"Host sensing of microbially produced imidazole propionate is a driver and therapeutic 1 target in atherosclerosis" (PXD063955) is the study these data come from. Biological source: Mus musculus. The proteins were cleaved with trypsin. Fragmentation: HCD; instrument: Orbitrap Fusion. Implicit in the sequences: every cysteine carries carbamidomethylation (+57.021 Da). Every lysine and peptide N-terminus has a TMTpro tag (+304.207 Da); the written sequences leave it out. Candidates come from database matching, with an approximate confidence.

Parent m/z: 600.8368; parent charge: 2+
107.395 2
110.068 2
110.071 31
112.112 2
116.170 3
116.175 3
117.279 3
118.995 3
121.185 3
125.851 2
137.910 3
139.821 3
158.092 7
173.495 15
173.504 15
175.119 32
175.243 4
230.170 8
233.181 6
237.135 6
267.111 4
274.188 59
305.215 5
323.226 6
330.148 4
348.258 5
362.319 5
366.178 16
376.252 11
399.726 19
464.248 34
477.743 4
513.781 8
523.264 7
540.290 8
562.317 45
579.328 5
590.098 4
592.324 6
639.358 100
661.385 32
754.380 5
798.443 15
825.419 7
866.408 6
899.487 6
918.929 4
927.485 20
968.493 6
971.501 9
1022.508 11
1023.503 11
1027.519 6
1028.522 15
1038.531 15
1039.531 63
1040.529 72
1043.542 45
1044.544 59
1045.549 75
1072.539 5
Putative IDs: {"AADVHEVR": "99%"}
Modifications: only the fixed ones; Chemical formula: C45[13C]7H86N14[15N]2O16; Intensity explained: 49%; Bonds covered: 7 of 7; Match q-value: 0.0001; Protein's organism: Mus musculus
Ion assignments:
y1	175.119
y2	274.188
y4	540.290
y5	639.358
y6	754.380
y7	825.419
b1	376.252
b3	562.317
b4	661.385
b5	798.443
b5(2+)	399.726
b6	927.485
b6(2+)	464.248
b7(2+)	513.781
y1-NH3	158.092
y4-NH3	523.264
a1	348.258
a6	899.487
precursor-NH3(2+)	592.324
internal VH	237.135
internal HE	267.111
internal VHE	366.178
imm. H	110.071
cleaved tag	305.215